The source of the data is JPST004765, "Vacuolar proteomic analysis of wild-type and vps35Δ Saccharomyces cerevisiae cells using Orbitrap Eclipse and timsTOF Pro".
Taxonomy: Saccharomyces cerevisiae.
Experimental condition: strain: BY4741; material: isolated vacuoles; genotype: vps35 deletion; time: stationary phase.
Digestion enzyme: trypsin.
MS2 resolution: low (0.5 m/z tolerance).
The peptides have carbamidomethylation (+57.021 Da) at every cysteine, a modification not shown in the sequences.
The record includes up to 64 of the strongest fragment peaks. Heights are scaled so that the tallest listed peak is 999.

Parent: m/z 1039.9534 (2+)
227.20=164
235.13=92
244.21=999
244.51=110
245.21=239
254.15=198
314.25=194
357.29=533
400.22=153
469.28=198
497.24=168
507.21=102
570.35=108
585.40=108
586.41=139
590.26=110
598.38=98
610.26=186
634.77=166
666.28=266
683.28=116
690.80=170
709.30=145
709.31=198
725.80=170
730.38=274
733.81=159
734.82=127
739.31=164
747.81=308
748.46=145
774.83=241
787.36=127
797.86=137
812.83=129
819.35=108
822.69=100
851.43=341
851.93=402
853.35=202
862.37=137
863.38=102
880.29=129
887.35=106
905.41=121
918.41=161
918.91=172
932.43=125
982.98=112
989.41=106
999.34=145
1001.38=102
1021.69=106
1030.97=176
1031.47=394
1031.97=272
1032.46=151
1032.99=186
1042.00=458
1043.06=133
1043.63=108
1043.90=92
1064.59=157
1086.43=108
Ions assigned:
235.13  a2
244.21  y2
357.29  y3
469.28  y4-17
507.21  b4
585.40  y5
747.81  b12^2
748.46  y6
851.43  y14^2
862.37  y7
887.35  b7
999.34  b8-17
1030.97  prec-18^2
1086.43  b9-17
Candidates:
1. DFDENHEESNNYVEIPK	99%
Modifications: none; Molecular formula: C89H127N23O35; Precursor error: +2.8 ppm; Bond coverage: 8 of 16; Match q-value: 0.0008; Protein match: Low-affinity glucose transporter HXT4 (HXT4, P32467); Location: 46-62; Precursor neutral mass: 2077.892 Da